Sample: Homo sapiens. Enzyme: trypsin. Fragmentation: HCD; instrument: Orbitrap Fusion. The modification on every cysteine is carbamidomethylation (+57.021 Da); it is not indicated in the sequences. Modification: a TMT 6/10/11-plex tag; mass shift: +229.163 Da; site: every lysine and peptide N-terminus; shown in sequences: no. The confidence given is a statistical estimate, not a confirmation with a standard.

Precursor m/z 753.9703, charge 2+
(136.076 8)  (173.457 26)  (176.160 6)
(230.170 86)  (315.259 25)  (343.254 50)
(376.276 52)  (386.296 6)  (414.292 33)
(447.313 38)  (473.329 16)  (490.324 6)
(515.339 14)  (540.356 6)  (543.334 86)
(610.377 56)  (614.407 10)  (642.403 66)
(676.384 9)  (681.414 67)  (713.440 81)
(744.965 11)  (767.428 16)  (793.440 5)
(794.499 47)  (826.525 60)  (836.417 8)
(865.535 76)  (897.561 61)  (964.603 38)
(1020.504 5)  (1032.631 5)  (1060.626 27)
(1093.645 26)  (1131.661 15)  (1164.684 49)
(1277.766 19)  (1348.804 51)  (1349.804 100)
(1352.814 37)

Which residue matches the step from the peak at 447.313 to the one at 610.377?
The two peaks differ by 163.064; this matches tyrosine (Y), residue mass 163.063.

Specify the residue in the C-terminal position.
That is lysine (K).

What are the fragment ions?
376.276 y1, 447.313 y2, 610.377 y3, 681.414 y4, 794.499 y5, 865.535 y6, 964.603 y7, 1093.645 y8, 1164.684 y9, 343.254 b1, 414.292 b2, 543.334 b3, 642.403 b4, 713.440 b5, 826.525 b6, 897.561 b7, 1060.626 b8, 1131.661 b9, 315.259 a1, 386.296 a2, 515.339 a3, 614.407 a4, 1032.631 a8, 744.965 prec-H2O 2+, 136.076 imm Y, 230.170 cleaved tag

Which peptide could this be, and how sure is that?
  LAEVALAYAK, 0.99

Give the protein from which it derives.
Delta-aminolevulinic acid dehydratase (ALAD, P13716), residues 150 to 159.

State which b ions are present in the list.
b1, b2, b3, b4, b5, b6, b7, b8 and b9.